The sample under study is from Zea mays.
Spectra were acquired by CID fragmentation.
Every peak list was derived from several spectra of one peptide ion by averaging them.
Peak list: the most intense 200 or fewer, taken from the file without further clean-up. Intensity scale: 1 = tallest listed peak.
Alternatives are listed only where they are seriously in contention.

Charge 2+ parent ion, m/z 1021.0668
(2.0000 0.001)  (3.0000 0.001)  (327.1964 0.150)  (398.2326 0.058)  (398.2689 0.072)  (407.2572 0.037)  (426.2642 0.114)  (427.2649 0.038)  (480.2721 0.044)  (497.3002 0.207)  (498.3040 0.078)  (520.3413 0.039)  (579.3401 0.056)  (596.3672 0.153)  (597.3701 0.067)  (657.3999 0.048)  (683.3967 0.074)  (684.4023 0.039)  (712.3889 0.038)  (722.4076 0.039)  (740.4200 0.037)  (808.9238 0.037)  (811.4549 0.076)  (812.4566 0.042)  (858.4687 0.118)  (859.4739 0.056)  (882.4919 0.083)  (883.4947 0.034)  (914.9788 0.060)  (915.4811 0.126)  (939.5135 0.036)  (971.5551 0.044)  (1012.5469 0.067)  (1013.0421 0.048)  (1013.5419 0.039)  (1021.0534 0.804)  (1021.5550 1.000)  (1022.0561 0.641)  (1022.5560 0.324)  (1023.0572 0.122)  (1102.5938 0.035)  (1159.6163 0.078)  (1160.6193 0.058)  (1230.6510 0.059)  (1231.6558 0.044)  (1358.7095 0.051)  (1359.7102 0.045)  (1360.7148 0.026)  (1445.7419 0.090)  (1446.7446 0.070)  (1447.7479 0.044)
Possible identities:
1. LVNVAVSGAAGMISNHLLFK	very high, 99%
Modified residues: none | Molecular formula: C92H153N25O25S | Species: Zea mays
Peak assignments: 407.2572 y3, 520.3413 y4, 657.3999 y5, 858.4687 y7, 971.5551 y8, 1102.5938 y9, 1159.6163 y10, 1230.6510 y11, 1358.7095 y13, 1445.7419 y14, 914.9788 y18²⁺, 327.1964 b3, 426.2642 b4, 497.3002 b5, 596.3672 b6, 683.3967 b7, 740.4200 b8, 811.4549 b9, 882.4919 b10, 939.5135 b11, 480.2721 b5-NH3, 579.3401 b6-NH3, 722.4076 b8-H2O, 808.9238 b17-H2O²⁺, 398.2689 a4, 1012.5469 p-NH3²⁺, 1021.0534 p²⁺, 427.2649 b4+i, 498.3040 b5+i, 597.3701 b6+i, 684.4023 b7+i, 812.4566 b9+i, 859.4739 y7+i, 883.4947 b10+i, 915.4811 y18²⁺+i, 1013.0421 p-NH3²⁺+i, 1013.5419 p-NH3²⁺+2i, 1021.5550 p²⁺+i, 1022.0561 p²⁺+2i, 1022.5560 p²⁺+3i, 1160.6193 y10+i, 1231.6558 y11+i, 1359.7102 y13+i, 1360.7148 y13+2i, 1446.7446 y14+i, 1447.7479 y14+2i